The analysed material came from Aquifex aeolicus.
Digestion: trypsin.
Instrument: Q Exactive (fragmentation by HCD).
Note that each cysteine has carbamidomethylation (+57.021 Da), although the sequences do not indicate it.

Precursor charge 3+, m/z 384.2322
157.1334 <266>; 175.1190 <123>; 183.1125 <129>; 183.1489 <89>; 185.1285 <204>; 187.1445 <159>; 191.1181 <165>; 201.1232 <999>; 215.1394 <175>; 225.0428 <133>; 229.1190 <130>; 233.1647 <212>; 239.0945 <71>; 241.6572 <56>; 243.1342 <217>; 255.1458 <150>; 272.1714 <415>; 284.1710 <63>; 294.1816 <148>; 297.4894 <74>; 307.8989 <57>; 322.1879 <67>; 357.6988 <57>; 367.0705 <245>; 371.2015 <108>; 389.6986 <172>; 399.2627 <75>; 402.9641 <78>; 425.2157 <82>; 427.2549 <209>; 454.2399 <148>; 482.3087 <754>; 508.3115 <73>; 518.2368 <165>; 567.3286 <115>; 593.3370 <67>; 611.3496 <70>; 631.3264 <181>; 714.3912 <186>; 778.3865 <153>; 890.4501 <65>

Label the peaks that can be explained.
175.1190  y1
272.1714  y2
482.3087  y4
241.6572  y4^2
611.3496  y5
185.1285  b2
427.2549  b4
255.1458  y2-NH3
593.3370  y5-H2O
157.1334  a2
399.2627  a4

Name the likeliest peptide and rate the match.
AIIEIEPLPR, very strong

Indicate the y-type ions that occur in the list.
y1, y2, y4 and y5.